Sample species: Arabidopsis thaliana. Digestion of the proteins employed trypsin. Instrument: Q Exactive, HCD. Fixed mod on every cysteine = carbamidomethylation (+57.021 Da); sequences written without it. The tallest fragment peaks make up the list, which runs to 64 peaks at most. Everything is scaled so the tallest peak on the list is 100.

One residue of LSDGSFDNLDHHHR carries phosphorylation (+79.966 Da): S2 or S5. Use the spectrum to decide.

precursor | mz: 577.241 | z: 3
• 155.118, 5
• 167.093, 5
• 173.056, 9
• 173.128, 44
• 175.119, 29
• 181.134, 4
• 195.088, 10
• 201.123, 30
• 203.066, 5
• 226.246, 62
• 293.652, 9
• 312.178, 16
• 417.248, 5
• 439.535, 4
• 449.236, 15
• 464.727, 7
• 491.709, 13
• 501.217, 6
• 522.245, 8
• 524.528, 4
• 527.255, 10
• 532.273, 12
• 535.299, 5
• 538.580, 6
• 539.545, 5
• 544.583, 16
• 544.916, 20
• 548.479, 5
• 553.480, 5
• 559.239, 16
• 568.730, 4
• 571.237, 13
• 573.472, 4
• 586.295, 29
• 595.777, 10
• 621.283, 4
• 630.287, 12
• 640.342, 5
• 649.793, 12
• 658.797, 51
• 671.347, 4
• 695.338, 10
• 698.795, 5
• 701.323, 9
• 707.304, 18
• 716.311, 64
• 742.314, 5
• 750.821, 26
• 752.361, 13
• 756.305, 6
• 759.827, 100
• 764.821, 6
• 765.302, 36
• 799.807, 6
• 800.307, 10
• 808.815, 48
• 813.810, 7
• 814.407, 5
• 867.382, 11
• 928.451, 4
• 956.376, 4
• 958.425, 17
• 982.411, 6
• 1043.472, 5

Putting the modification on S5 matches b2 at 201.123 and y12++ at 765.302; putting it on S2 does not. The site is S5: LSDGS[+79.9663]FDNLDHHHR.

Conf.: 0.99
Annotated peaks: 173.056 is internal-DG | 173.128 is a2 | 175.119 is y1 | 201.123 is b2 | 203.066 is internal-SD | 293.652 is y4++ | 312.178 is y2 | 449.236 is y3 | 464.727 is y7++ | 522.245 is y8++ | 539.545 is y13+++ | 544.583 is p-H3PO4+++ | 544.916 is p-H3PO4+++ M+1 | 571.237 is p-H2O+++ | 586.295 is y4 | 595.777 is y9++ | 630.287 is y10-H3PO4++ | 658.797 is y11-H3PO4++ | 701.323 is y5 | 716.311 is y12-H3PO4++ | 759.827 is y13-H3PO4++ | 765.302 is y12++ | 799.807 is y13-H2O++ | 800.307 is y13-NH3++ | 808.815 is y13++ | 814.407 is y6 | 928.451 is y7 | 1043.472 is y8